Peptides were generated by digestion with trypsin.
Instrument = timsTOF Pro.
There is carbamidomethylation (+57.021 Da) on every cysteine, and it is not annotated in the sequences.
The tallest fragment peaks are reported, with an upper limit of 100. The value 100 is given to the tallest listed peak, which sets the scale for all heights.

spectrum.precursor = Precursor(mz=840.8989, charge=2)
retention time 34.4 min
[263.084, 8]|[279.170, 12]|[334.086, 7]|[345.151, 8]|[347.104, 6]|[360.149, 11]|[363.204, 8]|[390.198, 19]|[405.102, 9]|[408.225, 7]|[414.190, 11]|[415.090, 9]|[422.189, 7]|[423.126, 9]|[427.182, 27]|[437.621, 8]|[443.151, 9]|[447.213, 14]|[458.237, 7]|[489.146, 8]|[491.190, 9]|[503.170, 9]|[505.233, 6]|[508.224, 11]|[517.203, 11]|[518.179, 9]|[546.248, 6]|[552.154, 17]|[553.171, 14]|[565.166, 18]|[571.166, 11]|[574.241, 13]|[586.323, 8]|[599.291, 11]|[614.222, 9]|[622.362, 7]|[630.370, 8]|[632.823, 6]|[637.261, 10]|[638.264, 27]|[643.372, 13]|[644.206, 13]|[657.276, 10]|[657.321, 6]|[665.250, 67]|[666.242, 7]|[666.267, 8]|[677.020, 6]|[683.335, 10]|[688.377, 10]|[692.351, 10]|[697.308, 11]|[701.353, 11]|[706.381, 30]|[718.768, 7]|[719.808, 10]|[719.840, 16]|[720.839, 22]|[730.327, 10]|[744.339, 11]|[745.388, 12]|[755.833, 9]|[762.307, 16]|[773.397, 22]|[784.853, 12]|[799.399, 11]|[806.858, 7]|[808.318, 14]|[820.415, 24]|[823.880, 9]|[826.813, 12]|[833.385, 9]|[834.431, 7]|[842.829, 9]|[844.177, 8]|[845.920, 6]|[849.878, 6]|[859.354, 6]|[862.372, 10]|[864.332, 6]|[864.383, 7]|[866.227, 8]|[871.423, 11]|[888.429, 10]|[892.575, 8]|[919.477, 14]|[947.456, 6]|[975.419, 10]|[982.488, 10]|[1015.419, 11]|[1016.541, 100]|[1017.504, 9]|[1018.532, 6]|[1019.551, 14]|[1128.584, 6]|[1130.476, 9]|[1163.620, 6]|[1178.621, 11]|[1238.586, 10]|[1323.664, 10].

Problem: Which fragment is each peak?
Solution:
y6: 706.381
y7: 820.415
y8: 919.477
y9: 1016.541
y10: 1163.620
y11: 1323.664
y12++: 719.840
b4: 518.179
b5: 665.250
b6: 762.307
b8: 975.419
y6-H2O: 688.377
a5: 637.261
int. EDC: 405.102
int. FPVN: 458.237

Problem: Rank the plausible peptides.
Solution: LEDCFPVNPDLHPK (high, 99%)

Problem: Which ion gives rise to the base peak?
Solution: Assignment for m/z 1016.541: y9, i.e. the last 9 residues (PVNPDLHPK), charge 1+.

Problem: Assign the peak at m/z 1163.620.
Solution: That's y10 at m/z 1163.620, in other words the last 10 residues (FPVNPDLHPK), charge 1+.

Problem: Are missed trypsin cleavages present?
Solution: Missed sites: 0.